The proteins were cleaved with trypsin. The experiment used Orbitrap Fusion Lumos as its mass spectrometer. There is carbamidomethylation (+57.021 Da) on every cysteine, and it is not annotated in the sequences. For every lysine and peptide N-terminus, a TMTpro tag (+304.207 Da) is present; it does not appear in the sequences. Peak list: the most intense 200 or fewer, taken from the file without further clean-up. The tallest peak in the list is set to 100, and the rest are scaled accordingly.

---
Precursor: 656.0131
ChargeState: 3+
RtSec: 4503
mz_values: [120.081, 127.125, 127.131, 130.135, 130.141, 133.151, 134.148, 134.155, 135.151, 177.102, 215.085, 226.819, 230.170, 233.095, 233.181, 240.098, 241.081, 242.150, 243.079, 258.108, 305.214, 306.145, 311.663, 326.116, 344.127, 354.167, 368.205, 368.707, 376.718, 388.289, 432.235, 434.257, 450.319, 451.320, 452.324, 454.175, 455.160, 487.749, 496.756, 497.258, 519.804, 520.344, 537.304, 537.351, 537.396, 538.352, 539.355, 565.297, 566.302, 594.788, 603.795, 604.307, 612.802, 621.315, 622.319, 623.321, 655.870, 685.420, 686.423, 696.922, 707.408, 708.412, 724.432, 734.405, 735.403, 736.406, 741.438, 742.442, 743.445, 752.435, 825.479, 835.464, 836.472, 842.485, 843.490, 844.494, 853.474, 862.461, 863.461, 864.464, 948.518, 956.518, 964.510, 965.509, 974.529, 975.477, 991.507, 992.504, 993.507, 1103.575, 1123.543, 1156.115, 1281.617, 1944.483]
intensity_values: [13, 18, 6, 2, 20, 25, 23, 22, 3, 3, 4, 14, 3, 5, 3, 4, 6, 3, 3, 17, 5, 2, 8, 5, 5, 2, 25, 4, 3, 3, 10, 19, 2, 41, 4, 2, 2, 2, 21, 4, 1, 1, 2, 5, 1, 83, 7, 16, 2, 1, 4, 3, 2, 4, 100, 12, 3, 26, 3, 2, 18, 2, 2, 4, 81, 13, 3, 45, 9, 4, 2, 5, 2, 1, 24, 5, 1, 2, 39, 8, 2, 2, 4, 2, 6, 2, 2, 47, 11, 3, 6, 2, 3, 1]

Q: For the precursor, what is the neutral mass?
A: Multiplying (m/z − 1.00728) by 3 gives a neutral mass of 1965.017 Da.

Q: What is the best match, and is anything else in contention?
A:
1) EMGLQEMTGFSK (99%)

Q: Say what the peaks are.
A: y1 451.320; y2 538.352; y3 685.420; y4 742.442; y5 843.490; y6 974.529; y7 1103.575; b1 434.257; b2 565.297; b3 622.319; b4 735.403; b5 863.461; b6 992.504; b7 1123.543; b9 1281.617; y2-18 520.344; y4-18 724.432; y5-18 825.479; y6-18 956.518; b3-18 604.307; b6-17 975.477; a2 537.304; a4 707.408; a5 835.464; a6 964.510; int MT-18 215.085; int MT 233.095; int QE-18 240.098; int LQ 242.150; int QE 258.108; int TGF 306.145; F immonium 120.081; whole tag 305.214; tag reporter 127.125; tag reporter 127.131; tag reporter 130.135; tag reporter 130.141; tag reporter 133.151; tag reporter 134.148; tag reporter 134.155; tag reporter 135.151; y1 iso1 452.324; y2 iso1 539.355; b2 iso1 566.302; b3 iso1 623.321; y3 iso1 686.423; a4 iso1 708.412; b4 iso1 736.406; y4 iso1 743.445; a5 iso1 836.472; y5 iso1 844.494; b5 iso1 864.464; a6 iso1 965.509; b6 iso1 993.507

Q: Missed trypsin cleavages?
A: None present.

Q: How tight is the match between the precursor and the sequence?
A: The expected m/z is 656.0138, making the error -1.1 ppm.

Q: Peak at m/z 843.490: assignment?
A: The annotation at m/z 843.490 is y5, which stands for the last 5 residues (TGFSK), charge 1+.